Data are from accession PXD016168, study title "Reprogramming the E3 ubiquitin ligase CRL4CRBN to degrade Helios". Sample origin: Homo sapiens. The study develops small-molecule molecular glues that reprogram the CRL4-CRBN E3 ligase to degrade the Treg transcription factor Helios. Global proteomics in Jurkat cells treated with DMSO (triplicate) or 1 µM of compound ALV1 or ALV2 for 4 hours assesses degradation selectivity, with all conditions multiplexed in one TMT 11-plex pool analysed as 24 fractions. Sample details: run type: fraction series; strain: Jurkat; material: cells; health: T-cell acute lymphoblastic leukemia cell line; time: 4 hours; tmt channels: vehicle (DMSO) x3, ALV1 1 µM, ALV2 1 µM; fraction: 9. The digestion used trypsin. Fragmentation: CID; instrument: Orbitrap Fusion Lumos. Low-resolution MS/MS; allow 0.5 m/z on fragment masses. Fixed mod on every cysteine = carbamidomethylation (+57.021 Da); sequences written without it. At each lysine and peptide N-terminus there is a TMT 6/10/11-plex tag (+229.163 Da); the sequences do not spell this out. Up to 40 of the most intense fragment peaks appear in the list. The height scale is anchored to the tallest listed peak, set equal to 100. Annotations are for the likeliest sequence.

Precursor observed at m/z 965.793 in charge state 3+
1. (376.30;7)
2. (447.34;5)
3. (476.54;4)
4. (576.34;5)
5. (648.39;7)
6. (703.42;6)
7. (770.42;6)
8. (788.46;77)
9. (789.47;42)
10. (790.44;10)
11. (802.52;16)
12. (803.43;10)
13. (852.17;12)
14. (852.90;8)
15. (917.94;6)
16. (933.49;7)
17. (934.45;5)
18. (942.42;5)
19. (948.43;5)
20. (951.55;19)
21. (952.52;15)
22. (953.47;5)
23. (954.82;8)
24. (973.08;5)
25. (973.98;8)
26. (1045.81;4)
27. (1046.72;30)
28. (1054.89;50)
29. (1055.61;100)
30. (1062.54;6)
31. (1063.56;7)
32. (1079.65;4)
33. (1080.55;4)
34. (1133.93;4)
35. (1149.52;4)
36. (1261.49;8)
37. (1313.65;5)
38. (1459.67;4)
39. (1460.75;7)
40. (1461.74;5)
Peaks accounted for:
376.30 y1 +K
447.34 y2 +A
576.34 y3 +E
788.46 y5 +PD
951.55 y6 +Y
1079.65 y7 +Q
703.42 b4
802.52 b5 +V
1149.52 b8 +MES
1459.67 b10 +YF
852.17 b12++ +NE
1054.89 b15++ +NQY
770.42 y5-H2O
789.47 y5 13C
803.43 b5 13C
Best hit: ECLAVMESYFNENQYPDEAK
Match probability: 0.99
Other possibilities: none
Mods: only the fixed ones; Molecular formula: C121[13C]8H193N27[15N]2O42S2; Share of listed intensity explained: 49%; Protein match: Homeobox-containing protein 1 (HMBOX1, Q6NT76); Residues: 277-296; Protein's organism: Homo sapiens; Stretches of unproven order: E1-A4, M6-S8, Y9-F10, N11-E12, P16-D17